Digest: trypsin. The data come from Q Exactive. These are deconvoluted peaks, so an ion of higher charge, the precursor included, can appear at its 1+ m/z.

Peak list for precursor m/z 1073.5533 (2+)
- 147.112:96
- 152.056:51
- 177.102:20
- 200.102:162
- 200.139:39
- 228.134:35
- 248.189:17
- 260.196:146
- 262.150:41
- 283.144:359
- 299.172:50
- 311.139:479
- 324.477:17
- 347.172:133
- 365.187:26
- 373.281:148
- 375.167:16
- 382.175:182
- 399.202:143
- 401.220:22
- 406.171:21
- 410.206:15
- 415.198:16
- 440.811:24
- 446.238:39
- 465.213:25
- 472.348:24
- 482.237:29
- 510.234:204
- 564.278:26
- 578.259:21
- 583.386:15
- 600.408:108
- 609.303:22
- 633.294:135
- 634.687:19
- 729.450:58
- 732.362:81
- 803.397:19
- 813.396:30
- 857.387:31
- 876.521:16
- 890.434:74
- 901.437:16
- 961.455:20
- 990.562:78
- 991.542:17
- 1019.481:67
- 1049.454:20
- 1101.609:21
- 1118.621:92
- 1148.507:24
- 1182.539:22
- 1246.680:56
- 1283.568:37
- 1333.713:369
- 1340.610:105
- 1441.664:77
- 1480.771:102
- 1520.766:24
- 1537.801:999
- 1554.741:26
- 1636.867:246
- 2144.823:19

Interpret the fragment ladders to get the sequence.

Precursor neutral mass is 2145.092 Da (m/z 1073.5533, charge state 2+).

Reading the y ions from the C-terminus, with water plus a proton (19.018) as the start:
y1 147.112: +128.094 = K
y2 260.196: +113.084 = L/I
y3 373.281: +113.085 = L/I
y4 472.348: +99.067 = V
y5 600.408: +128.060 = Q
y6 729.450: +129.042 = E
y7 876.521: +147.071 = F
y8 990.562: +114.041 = N
y9 1118.621: +128.059 = Q
y10 1246.680: +128.059 = Q
y11 1333.713: +87.033 = S
y12 1480.771: +147.058 = F
y13 1537.801: +57.030 = G
y14 1636.867: +99.066 = V
End of the y ladder to MH+: 509.23 = a stretch of undetermined residues

Here is the b series, read from the N-terminus and starting from a proton (1.007):
b2 311.139: +310.132 = possibly F + Y
b3 382.175: +71.036 = A
b4 510.234: +128.059 = Q
b5 609.303: +99.069 = V
b7 813.396: +204.093 = possibly F + G

Putting the steps together: <gap 310.132>AQVGFSQQNFEQVLLK. This is not a full sequence. L = Leu or Ile.

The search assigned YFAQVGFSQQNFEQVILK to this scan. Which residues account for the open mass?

YF accounts for the 310.132 gap (calc. 310.132).
Calculated mass 2145.089 Da; observed 2145.092 Da.

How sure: 99%
Fragment ions: 147.112 = y1, 200.102 = internal-AQ, 200.139 = internal-QV-CO, 228.134 = internal-QV, 260.196 = y2, 283.144 = a2, 299.172 = internal-AQV, 311.139 = b2, 347.172 = internal-FAQ, 373.281 = y3, 382.175 = b3, 446.238 = internal-FAQV, 472.348 = y4, 482.237 = a4, 510.234 = b4, 583.386 = y5-NH3, 600.408 = y5, 609.303 = b5, 729.450 = y6, 813.396 = b7, 876.521 = y7, 990.562 = y8, 1118.621 = y9, 1246.680 = y10, 1333.713 = y11, 1480.771 = y12, 1520.766 = y13-NH3, 1537.801 = y13, 1636.867 = y14